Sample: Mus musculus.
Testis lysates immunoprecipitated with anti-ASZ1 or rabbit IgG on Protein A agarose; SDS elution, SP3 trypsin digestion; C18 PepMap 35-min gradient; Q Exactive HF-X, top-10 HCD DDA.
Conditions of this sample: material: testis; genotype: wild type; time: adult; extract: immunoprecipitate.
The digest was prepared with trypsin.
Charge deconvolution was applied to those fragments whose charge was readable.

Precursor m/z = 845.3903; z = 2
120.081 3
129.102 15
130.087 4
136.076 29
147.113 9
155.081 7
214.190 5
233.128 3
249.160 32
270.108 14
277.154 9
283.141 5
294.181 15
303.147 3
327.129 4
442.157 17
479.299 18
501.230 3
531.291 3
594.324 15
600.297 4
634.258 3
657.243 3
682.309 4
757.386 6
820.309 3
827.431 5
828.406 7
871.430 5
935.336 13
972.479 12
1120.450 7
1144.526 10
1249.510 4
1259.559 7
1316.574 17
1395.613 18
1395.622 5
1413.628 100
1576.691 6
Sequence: IYPGDGDTNYN[Deamidated]GKFK - high, 99%
Modified residues: deamidation on N11 | Elemental formula: C76H108N18O26 | Intensity explained: 82% | Order not shown by the fragments: G6-D7, G12-K13
What each peak is: 120.08 Imm-F; 129.10 y_1-H2O; 130.09 y_1-NH3; 136.08 Imm-Y; 147.11 y_1; 155.08 PG internal; 249.16 a_2; 270.11 PGD internal; 277.15 b_2; 294.18 y_2; 327.13 PGDG internal; 442.16 PGDGD internal; 479.30 y_4; 594.32 y_5; 757.39 y_6; 871.43 y_7; 972.48 y_8; 1144.53 y_10; 1259.56 y_11; 1316.57 y_12; 1395.61 y_13-H2O; 1413.63 y_13; 1576.69 y_14